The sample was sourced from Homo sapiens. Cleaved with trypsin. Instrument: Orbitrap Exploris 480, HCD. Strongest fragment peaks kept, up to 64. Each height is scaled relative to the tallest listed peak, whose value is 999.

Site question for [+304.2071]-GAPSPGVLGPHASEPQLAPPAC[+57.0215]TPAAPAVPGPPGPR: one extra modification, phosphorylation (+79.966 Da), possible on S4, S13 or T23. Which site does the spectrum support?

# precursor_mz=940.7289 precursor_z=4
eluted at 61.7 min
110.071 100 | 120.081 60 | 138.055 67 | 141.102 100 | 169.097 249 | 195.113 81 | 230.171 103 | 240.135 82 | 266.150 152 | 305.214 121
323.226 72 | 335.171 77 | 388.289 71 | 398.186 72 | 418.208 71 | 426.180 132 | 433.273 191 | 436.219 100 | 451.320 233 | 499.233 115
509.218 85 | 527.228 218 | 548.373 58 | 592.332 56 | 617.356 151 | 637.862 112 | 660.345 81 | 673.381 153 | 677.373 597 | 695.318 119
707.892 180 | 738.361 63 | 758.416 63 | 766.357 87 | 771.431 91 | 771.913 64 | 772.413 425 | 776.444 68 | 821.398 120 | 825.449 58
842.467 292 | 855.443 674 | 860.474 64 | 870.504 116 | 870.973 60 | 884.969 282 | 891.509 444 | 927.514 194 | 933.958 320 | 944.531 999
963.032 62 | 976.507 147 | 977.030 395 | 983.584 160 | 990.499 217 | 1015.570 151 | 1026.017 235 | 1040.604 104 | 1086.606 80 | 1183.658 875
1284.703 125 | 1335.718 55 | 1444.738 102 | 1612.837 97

S13 bears the modification, and the peptide is [+304.2071]-GAPSPGVLGPHAS[+79.9663]EPQLAPPAC[+57.0215]TPAAPAVPGPPGPR. For b4 at 617.356, b12^2 at 673.381 and b8 at 983.584, S13 gives a match and placement on S4 gives none. Placement on S13 fits y18^2 at 855.443, b16^2 at 933.958 and b18^2 at 1026.017; placement on T23 does not.

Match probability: 99%
Peaks accounted for:
y7	677.373
y8	776.444
y10	944.531
y11	1015.570
y12	1086.606
y13	1183.658
y13^2	592.332
y14	1284.703
y15	1444.738
y17	1612.837
y18^2	855.443
b2	433.273
b4	617.356
b6	771.431
b7	870.504
b8	983.584
b9	1040.604
b11^2	637.862
b12^2	673.381
b14^2	821.398
b16^2	933.958
b17^2	990.499
b18^2	1026.017
y7-17	660.345
b13-98^2	707.892
b14-98^2	772.413
b16-98^2	884.969
b18-98^2	977.030
internal AP-28	141.102
internal AP	169.097
internal PP	195.113
internal PAA	240.135
internal APP	266.150
internal PPAC[+57.0215]	426.180
internal PPAC[+57.0215]T	527.228
immonium H	110.071
cleaved tag	305.214